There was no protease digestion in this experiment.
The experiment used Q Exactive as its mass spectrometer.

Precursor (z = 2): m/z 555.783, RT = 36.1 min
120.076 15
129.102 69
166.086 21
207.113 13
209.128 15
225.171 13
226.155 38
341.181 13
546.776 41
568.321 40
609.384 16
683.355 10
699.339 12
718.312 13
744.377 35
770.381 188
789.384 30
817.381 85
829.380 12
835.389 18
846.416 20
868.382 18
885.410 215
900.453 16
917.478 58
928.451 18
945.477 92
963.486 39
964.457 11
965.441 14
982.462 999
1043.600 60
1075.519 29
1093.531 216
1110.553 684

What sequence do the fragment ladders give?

Precursor m/z = 555.783, charge = 2+, neutral mass = 1109.551 Da.

y ions in order from the C-terminus, measured from water plus a proton (19.018):
y1 166.086: +147.068 = F
y ion 568.321: +402.235 = an unresolved gap
y ion 683.355: +115.034 = D
y ion 770.381: +87.026 = S
y ion 885.410: +115.029 = D
y ion 982.462: +97.052 = P
Whole peptide (MH+) minus the last y ion: 128.10 = K

b series | from N-terminus | start H+ (1.007):
b2 226.155: +225.148 = a gap that may be K + P (this step gives no order)
b3 341.181: +115.026 = D
b ion 699.339: +358.158 = an unresolved gap
b ion 846.416: +147.077 = F
b ion 945.477: +99.061 = V
Remainder from the last b ion to MH+ minus water: 147.07 = F

Given the precursor mass, the b ion at 699.339 and the y ion at 568.321 break bonds that are 156.09 apart: R

Result: KPDSDRFVF, 1109.551 Da (calculated).

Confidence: 99%
Interpreted peaks:
  166.086 y1
  209.128 b2-NH3
  226.155 b2
  341.181 b3
  546.776 parent-H2O++
  568.321 y4
  683.355 y5
  699.339 b6
  718.312 int(PDSDRF)
  770.381 y6
  829.380 b7-NH3
  846.416 b7
  868.382 y7-NH3
  885.410 y7
  917.478 a8
  928.451 b8-NH3
  945.477 b8
  964.457 y8-H2O
  965.441 y8-NH3
  982.462 y8
  1110.553 parent